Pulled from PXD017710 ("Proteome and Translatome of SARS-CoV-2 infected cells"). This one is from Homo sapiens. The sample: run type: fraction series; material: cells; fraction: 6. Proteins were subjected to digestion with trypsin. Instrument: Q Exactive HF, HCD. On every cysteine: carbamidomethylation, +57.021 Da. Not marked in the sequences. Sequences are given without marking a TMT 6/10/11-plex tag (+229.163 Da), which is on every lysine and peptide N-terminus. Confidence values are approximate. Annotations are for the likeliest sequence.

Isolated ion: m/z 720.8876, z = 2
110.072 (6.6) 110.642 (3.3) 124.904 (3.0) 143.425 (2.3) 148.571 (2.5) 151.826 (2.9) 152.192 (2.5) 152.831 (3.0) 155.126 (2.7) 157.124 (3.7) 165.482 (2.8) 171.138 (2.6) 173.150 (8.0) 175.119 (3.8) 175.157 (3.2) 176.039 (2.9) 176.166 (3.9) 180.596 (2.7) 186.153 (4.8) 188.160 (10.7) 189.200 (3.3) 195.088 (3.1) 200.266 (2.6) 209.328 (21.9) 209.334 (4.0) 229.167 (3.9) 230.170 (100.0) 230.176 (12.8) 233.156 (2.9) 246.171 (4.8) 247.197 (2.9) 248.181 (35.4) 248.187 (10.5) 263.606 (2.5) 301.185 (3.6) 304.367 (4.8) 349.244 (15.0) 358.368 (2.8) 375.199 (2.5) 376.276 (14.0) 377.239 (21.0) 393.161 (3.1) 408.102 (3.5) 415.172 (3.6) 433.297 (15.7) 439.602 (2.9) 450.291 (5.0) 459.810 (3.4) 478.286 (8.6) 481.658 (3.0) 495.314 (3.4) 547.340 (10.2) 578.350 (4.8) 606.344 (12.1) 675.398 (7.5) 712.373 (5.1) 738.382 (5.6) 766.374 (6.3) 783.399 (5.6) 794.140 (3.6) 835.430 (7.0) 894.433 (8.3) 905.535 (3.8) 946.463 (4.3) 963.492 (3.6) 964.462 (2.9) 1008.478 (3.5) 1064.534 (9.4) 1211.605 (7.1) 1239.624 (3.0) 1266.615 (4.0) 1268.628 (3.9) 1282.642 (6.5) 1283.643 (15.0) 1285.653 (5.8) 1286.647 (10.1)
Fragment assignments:
376.276 → y1 +K
433.297 → y2 +G
547.340 → y3 +N
675.398 → y4 +Q
835.430 → y5 +C
963.492 → y6 +Q
1064.534 → y7 +T
377.239 → b1 +F
478.286 → b2 +T
606.344 → b3 +Q
766.374 → b4 +C
894.433 → b5 +Q
1008.478 → b6 +N
946.463 → y6-NH3
349.244 → a1
450.291 → a2
578.350 → a3
738.382 → a4
712.373 → parent-NH3²⁺
230.170 → tag ion
Putative peptide: FTQCQNGK
ID confidence: firm
Mods: only the fixed ones
Chemical formula: C56[13C]8H103N15[15N]2O18S
Calculated monoisotopic mass: 1439.7597 Da
Error: +0.7 ppm
Share of listed intensity explained: 47%
Bond coverage: 7 of 7
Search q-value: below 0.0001
Protein match: Structural maintenance of chromosomes protein 2 (SMC2, O95347)
Protein positions: 1171-1178
Species: Homo sapiens
Precursor neutral mass: 1439.761 Da
Stretches of unproven order: none